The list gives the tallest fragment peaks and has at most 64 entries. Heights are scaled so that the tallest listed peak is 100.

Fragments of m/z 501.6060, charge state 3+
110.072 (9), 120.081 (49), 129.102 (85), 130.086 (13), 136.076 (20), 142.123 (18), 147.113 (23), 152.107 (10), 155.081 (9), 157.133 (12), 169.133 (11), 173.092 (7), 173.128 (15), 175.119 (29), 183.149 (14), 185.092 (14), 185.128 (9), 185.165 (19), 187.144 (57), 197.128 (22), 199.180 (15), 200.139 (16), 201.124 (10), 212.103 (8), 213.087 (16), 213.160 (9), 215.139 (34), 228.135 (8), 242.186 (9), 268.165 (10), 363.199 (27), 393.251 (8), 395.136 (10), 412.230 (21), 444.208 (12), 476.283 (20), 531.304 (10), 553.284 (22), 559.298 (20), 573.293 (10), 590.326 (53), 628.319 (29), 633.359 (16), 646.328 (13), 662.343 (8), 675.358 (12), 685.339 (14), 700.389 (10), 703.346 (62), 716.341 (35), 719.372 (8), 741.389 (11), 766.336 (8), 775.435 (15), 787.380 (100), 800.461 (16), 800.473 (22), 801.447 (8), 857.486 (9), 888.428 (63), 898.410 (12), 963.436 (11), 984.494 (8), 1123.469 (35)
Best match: RAPSFSGPLNLSTR, secure
Mods: none; Calculated monoisotopic mass: 1501.8001 Da; Precursor mass error: -2.6 ppm; Explained intensity: 31%; Cleavages seen: 8 of 13; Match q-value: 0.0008; Order not shown by the fragments: R1-S4, P8-L9, S12-T13
Interpreted peaks:
ion	m/z
b7	703.346
y5	590.326
imm. F	120.081
y1	175.119
b6-18	628.319
y3	363.199
b4	412.230
b5	559.298
y4	476.283
y7	800.461
b7-18	685.339
b6	646.328
a7	675.358
GPL internal	268.165
y5-17	573.293
a5	531.304
y8	857.486

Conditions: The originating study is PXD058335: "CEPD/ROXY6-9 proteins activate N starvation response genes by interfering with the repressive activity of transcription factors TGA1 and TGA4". Species: Arabidopsis thaliana. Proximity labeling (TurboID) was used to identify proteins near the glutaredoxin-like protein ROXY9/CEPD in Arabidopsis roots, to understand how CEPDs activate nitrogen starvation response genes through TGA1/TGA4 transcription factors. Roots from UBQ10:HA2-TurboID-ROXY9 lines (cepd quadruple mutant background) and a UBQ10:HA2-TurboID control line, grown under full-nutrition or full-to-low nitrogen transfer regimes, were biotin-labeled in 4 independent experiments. Sample conditions: strain: Col-0; material: root; treatment: biotin 150 µM, 1 h; extract: streptavidin pull-down of biotinylated proteins. Protease for the digest: trypsin. Spectrometer: Q Exactive HF. Fragment peaks have been charge-reduced to 1+ wherever their charge could be determined.